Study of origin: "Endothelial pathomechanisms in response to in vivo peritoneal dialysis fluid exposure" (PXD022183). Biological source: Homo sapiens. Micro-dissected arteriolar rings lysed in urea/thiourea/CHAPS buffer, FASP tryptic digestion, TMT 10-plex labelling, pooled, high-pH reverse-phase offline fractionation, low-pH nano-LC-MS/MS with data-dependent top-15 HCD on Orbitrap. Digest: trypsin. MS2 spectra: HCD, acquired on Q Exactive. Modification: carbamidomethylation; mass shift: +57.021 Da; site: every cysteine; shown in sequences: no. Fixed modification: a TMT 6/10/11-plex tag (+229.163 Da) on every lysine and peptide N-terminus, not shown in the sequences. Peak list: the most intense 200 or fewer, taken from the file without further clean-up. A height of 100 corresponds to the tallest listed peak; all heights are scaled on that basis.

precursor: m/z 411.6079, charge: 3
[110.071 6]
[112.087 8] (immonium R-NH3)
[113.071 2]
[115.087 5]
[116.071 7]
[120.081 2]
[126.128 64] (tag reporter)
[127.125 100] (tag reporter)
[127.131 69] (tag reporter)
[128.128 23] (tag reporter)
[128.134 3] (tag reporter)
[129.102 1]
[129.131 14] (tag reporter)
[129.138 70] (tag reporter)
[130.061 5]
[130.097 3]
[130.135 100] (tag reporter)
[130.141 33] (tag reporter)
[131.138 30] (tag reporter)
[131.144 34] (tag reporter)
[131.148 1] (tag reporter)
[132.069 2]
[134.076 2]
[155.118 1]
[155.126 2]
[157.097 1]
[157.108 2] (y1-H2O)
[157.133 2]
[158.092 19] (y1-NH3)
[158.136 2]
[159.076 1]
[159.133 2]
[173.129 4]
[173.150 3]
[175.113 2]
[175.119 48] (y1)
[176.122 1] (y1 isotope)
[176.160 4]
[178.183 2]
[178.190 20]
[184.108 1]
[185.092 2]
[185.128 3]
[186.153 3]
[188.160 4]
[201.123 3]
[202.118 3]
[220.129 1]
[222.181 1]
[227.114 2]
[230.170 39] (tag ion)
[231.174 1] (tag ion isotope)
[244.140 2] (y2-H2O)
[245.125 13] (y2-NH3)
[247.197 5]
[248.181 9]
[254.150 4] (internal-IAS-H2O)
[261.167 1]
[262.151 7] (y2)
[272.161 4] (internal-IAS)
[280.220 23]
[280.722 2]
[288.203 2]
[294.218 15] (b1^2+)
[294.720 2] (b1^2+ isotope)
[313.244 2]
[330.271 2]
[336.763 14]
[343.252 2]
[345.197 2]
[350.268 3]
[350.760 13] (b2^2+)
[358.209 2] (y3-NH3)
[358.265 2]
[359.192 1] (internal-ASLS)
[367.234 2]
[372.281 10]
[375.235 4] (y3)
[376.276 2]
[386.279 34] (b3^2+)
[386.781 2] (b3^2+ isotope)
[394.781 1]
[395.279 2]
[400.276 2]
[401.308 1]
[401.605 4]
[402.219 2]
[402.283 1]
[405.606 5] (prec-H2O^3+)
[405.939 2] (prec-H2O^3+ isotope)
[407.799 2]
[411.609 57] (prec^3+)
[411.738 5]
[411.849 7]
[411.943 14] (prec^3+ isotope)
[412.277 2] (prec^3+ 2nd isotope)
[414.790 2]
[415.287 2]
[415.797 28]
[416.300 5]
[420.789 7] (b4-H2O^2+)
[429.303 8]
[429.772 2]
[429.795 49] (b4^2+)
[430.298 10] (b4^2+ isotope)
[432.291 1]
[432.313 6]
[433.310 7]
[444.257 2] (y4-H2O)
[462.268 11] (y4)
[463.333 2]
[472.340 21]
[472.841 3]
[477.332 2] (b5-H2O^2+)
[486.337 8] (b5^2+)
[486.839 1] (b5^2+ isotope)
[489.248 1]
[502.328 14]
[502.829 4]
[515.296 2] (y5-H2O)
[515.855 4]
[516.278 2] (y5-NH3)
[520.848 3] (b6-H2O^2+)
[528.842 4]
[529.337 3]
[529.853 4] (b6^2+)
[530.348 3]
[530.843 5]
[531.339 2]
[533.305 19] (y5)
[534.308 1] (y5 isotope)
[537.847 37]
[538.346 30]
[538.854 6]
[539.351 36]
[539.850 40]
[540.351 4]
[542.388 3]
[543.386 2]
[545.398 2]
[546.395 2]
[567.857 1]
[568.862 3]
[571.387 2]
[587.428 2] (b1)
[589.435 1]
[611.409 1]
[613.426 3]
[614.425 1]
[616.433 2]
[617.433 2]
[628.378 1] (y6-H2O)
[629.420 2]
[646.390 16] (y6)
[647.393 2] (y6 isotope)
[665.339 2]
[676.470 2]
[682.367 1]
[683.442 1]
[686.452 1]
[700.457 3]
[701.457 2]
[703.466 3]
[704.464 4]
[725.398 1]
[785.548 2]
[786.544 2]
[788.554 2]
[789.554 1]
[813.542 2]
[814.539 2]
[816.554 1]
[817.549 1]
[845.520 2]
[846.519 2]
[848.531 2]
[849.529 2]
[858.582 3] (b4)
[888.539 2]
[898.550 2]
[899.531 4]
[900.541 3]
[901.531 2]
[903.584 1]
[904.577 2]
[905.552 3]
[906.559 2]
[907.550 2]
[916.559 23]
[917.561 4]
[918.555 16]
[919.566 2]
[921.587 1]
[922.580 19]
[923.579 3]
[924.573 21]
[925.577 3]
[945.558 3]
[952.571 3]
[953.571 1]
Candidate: KIASLSR
Reliability: 0.99
Calculated monoisotopic mass: 1231.8018 Da | Bonds covered: 6 of 6 | Source protein: Enoyl-CoA hydratase domain-containing protein 3, mitochondrial (ECHDC3, Q96DC8) | Protein positions: 239-245 | Residues the ladder does not order: none